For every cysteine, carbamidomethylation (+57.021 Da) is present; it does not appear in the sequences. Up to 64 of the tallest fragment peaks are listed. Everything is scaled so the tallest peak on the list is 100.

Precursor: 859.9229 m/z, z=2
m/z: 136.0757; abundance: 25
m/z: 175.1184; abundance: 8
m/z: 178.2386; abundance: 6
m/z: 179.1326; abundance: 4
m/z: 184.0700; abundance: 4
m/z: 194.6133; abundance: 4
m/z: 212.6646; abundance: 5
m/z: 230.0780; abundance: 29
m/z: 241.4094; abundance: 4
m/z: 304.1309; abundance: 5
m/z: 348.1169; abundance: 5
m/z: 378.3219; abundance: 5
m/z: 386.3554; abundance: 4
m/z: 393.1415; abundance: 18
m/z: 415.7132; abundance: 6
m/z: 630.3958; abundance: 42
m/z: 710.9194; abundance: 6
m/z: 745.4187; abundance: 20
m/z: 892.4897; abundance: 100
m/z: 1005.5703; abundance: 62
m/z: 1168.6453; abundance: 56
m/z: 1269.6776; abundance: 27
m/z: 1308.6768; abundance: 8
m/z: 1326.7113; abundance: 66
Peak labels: 175.12 is y1, 630.40 is y5, 745.42 is y6, 892.49 is y7, 1005.57 is y8, 1168.65 is y9, 1269.68 is y10, 1326.71 is y11, 230.08 is b2, 393.14 is b3, 1308.68 is y11-H2O, 136.08 is imm(Y)
Best match: NDYGTYIFDTLQLR [0.99]
Modifications: none | Formula: C78H115N19O25 | Monoisotopic mass: 1717.8312 Da | Precursor error: +0.1 ppm | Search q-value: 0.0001 | Source protein: Testis-expressed protein 10 (LOC113498245, A0A7E5W066) | Location: 628-641 | Precursor neutral mass: 1717.831 Da

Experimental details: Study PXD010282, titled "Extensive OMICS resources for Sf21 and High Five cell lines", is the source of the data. The study covers Spodoptera frugiperda and Trichoplusia ni. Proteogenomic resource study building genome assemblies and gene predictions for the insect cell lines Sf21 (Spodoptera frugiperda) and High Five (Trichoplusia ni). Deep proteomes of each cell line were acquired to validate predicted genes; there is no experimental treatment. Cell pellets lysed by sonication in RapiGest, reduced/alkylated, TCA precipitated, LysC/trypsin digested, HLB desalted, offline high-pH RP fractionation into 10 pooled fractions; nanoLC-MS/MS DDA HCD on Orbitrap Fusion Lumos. Recorded for this sample: strain: High Five; material: cells; extract: tryptic peptides, high pH reversed-phase prefractionated; method: MaxQuant Andromeda peak list, HCD FTMS. Digest: trypsin. Peaks come from MaxQuant's processed lists, in which most multiply charged fragments are given as 1+.